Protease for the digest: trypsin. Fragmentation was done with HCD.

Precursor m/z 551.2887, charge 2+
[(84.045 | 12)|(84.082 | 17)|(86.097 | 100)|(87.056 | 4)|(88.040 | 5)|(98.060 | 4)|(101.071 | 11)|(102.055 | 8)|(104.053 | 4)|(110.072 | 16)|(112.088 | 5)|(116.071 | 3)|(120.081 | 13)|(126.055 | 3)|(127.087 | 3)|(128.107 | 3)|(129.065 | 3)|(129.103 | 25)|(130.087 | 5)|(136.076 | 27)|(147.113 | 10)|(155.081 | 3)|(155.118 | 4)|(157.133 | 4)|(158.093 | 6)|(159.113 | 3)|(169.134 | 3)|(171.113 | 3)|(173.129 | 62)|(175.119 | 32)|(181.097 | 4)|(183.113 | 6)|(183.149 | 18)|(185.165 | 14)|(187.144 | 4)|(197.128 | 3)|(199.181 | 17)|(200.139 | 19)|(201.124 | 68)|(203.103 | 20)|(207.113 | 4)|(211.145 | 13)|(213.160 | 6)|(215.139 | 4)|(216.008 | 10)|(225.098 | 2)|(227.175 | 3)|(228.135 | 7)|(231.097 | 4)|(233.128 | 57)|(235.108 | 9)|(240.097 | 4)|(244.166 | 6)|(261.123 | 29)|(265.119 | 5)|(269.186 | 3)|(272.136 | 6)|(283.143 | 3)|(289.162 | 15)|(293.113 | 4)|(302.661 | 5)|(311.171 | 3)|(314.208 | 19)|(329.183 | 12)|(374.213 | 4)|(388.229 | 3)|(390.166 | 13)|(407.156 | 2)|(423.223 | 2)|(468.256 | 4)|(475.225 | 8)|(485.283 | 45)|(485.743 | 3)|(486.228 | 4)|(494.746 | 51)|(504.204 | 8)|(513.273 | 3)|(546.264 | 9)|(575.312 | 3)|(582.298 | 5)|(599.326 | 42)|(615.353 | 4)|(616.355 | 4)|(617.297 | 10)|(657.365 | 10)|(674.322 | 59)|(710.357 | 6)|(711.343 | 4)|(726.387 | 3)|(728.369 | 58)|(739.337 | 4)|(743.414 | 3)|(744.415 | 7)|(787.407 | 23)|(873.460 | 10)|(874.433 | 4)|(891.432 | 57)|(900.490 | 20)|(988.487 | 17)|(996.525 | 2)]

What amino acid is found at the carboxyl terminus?
That is arginine (R).

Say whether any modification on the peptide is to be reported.
None.

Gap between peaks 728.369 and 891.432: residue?
Delta = 163.063; match: tyrosine (Y) (residue mass 163.063).

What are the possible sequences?
IPYENPVNR (0.99)

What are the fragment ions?
y1 +R	175.119
y2 +N	289.162
y3 +V	388.229
y4 +P	485.283
y5 +N	599.326
y6 +E	728.369
y7 +Y	891.432
y8 +P	988.487
y8++	494.746
b2 +IP	211.145
b5 +YEN	617.297
y1-NH3	158.093
y2-NH3	272.136
y4-NH3	468.256
y5-NH3	582.298
y6-H2O	710.357
y6-NH3	711.343
y8-H2O++	485.743
y8-NH3++	486.228
a2	183.149
PV-CO internal	169.134
PV internal	197.128
PY-CO internal	233.128
PY internal	261.123
YE-CO internal	265.119
YE internal	293.113
NPV internal	311.171
PYE internal	390.166
YEN internal	407.156
E-H2O immonium	84.045
L/I immonium	86.097
N immonium	87.056
E immonium	102.055
R-NH3 immonium	112.088
Y immonium	136.076
Probably mixed in: TVLIGAAGENR, 2+, precursor 550.81. Ions: b2 201.124, b3 314.208, y4 475.225, y5 546.264, y7 674.322, y8 787.407, y9 900.490